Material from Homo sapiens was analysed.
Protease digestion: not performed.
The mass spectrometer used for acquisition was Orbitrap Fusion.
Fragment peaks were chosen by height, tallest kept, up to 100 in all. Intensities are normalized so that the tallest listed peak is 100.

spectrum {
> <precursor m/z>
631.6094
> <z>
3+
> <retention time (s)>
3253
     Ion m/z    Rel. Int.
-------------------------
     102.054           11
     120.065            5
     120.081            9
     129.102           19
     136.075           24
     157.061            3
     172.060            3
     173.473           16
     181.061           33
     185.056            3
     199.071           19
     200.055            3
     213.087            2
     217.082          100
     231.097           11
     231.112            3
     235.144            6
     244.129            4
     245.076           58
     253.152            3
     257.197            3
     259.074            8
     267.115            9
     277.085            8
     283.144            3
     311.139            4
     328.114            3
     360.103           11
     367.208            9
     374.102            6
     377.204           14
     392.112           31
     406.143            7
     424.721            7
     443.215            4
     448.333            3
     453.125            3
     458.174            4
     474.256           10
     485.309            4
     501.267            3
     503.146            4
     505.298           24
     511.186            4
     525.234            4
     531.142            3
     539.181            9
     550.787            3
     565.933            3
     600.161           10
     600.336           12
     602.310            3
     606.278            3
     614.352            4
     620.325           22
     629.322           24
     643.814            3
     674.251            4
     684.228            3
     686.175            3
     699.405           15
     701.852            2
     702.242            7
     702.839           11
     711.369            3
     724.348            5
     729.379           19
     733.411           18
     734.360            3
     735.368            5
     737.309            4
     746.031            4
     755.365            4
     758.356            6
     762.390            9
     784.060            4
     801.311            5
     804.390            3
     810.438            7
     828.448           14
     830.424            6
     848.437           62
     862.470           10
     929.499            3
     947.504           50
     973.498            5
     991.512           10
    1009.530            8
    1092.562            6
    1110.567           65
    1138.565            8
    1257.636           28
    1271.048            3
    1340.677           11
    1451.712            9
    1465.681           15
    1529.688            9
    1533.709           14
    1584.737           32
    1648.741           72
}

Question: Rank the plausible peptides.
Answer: DEDEM(ox)FYVDLDKKET
Match probability: 0.99

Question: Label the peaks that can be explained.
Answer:
102.054 y1-H2O
120.065 y1
120.081 Imm-F
136.075 Imm-Y
217.082 a2
231.097 y2-H2O
244.129 internal DK
245.076 b2
253.152 y4^2
257.197 internal KK
259.074 internal EM(ox)-H2O
277.085 internal EM(ox)
283.144 internal FY-CO
311.139 internal FY
360.103 b3
367.208 y6^2
374.102 internal DEM(ox)-H2O
377.204 y3
392.112 internal DEM(ox)
424.721 y7^2
443.215 internal VDLD
458.174 internal M(ox)FY
474.256 y8^2
485.309 internal LDKK
501.267 internal DKKE
505.298 y4
525.234 internal FYVD
539.181 internal DEM(ox)F
602.310 y5-H2O
620.325 y5
629.322 y10^2
702.839 y11^2
733.411 y6
758.356 y12-H2O^2
830.424 y7-H2O
848.437 y7
929.499 y8-H2O
947.504 y8
1092.562 y9-H2O
1110.567 y9
1257.636 y10
1340.677 y11-CH4SO
1533.709 y12
1584.737 y13-CH4SO
1648.741 y13